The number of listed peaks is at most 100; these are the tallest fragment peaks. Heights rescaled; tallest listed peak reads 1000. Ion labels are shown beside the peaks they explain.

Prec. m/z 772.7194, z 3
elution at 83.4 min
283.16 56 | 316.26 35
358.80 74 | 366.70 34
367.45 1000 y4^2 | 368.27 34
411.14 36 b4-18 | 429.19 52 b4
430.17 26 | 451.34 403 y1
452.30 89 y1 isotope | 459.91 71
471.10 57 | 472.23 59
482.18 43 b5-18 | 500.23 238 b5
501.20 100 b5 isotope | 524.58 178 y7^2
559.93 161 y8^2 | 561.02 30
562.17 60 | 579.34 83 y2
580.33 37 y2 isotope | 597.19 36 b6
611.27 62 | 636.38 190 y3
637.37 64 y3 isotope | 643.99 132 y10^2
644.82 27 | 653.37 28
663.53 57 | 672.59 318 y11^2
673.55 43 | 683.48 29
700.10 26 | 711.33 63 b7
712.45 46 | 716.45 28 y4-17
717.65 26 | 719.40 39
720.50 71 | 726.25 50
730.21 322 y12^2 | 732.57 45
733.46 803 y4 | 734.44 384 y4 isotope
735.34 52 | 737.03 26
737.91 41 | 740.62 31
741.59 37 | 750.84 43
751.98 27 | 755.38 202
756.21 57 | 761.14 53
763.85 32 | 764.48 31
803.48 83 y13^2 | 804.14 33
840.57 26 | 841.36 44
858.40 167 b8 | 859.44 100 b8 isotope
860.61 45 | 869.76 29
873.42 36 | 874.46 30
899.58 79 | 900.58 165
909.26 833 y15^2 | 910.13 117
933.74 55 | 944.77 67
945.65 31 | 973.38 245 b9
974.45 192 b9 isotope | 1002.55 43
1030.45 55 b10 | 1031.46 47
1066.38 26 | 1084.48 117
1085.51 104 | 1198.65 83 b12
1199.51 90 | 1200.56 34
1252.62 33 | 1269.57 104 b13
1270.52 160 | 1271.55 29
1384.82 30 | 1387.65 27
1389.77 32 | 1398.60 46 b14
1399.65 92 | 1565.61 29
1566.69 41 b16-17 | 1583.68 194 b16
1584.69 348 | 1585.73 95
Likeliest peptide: LAEDAPNFDGPAAEGQPGQK(+304.21)
Conf.: 0.99
Not ruled out: n/a
Modifications: a TMTpro tag on K20
Chemical formula: C94[13C]7H155N25[15N]2O35
Precursor mass error: +0.4 ppm
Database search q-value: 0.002
From protein: Eukaryotic translation initiation factor 4 gamma 2 (EIF4G2, P78344)
Protein positions: 139-158
Observed mass: 2315.136 Da
Order taken from the database: L1-D4, P11-A12, G15-Q16

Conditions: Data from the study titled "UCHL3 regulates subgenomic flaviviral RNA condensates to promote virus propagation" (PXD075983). The sample was sourced from Homo sapiens. The digesting enzyme was trypsin. Mass spectrometer: Q Exactive HF. Fragmentation method: CID. Expect fragment mass errors of up to 0.5 m/z.